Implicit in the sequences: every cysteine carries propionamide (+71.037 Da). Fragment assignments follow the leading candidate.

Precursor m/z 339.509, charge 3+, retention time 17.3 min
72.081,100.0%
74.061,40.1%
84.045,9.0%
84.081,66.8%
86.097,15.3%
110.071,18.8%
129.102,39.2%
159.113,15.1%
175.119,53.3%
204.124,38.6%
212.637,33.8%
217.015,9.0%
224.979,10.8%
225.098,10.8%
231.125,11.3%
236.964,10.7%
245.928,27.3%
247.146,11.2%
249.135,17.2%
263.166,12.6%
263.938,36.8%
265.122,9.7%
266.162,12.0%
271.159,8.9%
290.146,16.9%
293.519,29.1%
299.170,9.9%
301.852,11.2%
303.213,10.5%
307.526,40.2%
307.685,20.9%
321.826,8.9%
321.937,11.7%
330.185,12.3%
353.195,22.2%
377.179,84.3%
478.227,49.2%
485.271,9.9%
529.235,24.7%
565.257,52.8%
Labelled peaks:
175.12	y1
290.15	y2
377.18	y3
478.23	y4
565.26	y5
266.16	b2
353.20	b3
249.14	b2-NH3
225.10	internal HS
72.08	immonium V
74.06	immonium T
84.08	immonium K-NH3
110.07	immonium H
Peptide call: KHSVSTSDR (confident)
Elemental formula: C40H69N15O16
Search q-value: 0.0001
Taxon: Homo sapiens
Neutral mass: 1015.505 Da
Residues the ladder does not order: K1-H2

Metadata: The sample derives from Homo sapiens. Sample conditions: material: anti-Flag immunoprecipitate from whole-cell lysate; extract: Flag affinity pull-down, SDS-PAGE gel bands. Cleavage enzyme: trypsin. MS/MS on Q Exactive HF, fragmentation by HCD.